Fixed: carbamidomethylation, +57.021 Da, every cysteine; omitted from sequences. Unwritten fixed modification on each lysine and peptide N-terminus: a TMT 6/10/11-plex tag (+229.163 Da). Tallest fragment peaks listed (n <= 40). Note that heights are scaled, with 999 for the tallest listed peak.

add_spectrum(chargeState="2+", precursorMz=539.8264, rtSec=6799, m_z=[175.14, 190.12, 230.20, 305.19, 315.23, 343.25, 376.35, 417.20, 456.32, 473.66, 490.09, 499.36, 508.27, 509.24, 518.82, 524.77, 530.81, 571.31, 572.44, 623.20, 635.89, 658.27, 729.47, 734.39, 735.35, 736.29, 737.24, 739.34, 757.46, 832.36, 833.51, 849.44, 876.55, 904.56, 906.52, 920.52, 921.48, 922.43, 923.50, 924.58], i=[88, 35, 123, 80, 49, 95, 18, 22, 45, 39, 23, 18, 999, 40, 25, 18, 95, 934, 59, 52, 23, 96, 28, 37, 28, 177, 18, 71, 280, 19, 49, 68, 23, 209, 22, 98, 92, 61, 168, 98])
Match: ILDSVFR [high, 99%]
PTMs: only the fixed ones
Monoisotopic mass: 1077.6385 Da
Precursor mass error: -0.3 ppm
Cleavages seen: 6 of 6
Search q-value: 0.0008
Source protein: E3 ubiquitin-protein ligase (PAPYR_3188, A0ABQ8UN07)
Organism: Paratrimastix pyriformis
Observed mass: 1077.638 Da
Residues whose order the peaks leave open: none
Ions assigned:
  175.14 y1
  305.19 y2-NH3
  315.23 a1
  343.25 b1
  456.32 b2
  508.27 y4
  509.24 y4 isotope
  530.81 prec-H2O^2+
  571.31 b3
  572.44 b3 isotope
  623.20 y5
  658.27 b4
  729.47 a5
  736.29 y6
  737.24 y6 isotope
  739.34 b5-H2O
  757.46 b5
  876.55 a6
  904.56 b6

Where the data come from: Source organism: Paratrimastix pyriformis. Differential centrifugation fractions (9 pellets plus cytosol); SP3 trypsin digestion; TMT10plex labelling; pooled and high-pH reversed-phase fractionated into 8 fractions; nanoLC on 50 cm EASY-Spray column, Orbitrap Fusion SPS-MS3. The proteins were cleaved with trypsin. Instrument and fragmentation method: Orbitrap Fusion, CID. The fragment scans are low resolution (about ±0.5 m/z).